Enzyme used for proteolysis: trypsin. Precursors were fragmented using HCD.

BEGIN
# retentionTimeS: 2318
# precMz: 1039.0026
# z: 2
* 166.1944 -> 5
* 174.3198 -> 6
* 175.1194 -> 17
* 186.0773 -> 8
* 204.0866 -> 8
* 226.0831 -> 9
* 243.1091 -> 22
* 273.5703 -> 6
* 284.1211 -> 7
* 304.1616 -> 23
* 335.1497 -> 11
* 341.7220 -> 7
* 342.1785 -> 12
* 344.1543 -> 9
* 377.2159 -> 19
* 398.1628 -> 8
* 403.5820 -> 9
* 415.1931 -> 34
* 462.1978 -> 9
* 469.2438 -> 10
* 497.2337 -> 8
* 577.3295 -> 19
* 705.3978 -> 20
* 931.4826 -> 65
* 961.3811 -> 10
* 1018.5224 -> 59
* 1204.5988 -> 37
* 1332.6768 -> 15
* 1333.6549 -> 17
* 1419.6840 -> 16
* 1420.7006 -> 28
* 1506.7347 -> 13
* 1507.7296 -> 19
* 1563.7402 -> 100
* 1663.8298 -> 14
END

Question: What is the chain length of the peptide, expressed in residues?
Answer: Number of residues: 19.

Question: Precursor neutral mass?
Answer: Result 2075.991 Da; calc: (m/z − 1.00728) × 2.

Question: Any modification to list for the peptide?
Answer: Nope.

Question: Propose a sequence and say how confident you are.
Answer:
* ATNQVGSSQWSPEQSITTR (confidence 99%)

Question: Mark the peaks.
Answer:
mz,ion
175.1194,y1
243.1091,int. NQ
342.1785,int. NQV
344.1543,int. TNQ
377.2159,y3
398.1628,b4-NH3
415.1931,b4
497.2337,b5-NH3
577.3295,y5
705.3978,y6
931.4826,y8
1018.5224,y9
1204.5988,y10
1332.6768,y11
1419.6840,y12
1506.7347,y13
1507.7296,y13 isotope
1563.7402,y14

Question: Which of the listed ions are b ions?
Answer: b4.

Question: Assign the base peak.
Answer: The m/z 1563.7402 peak is y14, meaning the last 14 residues (GSSQWSPEQSITTR), charge 1+.